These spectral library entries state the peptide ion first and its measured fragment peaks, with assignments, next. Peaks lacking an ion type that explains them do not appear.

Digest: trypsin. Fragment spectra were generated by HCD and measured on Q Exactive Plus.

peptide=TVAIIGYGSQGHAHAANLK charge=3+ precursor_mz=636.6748
136.0748 287 imm Y; 143.1157 44 VA-CO internal; 147.1118 222 y1; 157.1324 211 AI-CO internal; 171.1118 81 VA internal; 173.1272 999 a2; 185.1273 182 AI internal; 193.0954 71 GY-CO internal
199.1791 122 II-CO internal; 200.1383 60 NL-CO internal; 201.1219 668 b2; 221.0891 45 GY internal; 227.1724 38 II internal; 228.1306 41 NL internal; 242.1832 37 y2-H2O; 244.1625 31 a3
254.1467 32 b3-H2O; 260.1950 108 y2; 272.1584 733 b3; 278.1107 44 GYG internal; 299.1673 29 ANL internal; 357.2083 32 y3-NH3; 357.2458 92 a4; 374.2376 82 y3
385.2434 163 b4; 445.2748 89 y4; 515.2604 42 y10-NH3^2; 516.3115 102 y5; 567.2892 57 y11^2; 587.2906 65 y12-NH3^2; 595.8010 164 y12^2; 653.3682 125 y6
668.8179 29 y13-NH3^2; 677.3307 171 y13^2; 696.8353 67 y14-H2O^2; 697.3257 74 y14-NH3^2; 705.8412 489 y14^2; 724.4100 129 y7; 753.3724 39 y15-H2O^2; 753.8767 71 y15-NH3^2
762.3817 316 y15^2; 818.9225 61 y16^2; 854.4426 122 y17^2; 861.4606 72 y8; 918.4824 157 y9; 1190.5933 141 y12; 1353.6440 30 y13; 1410.6829 85 y14
Match confidence: 99%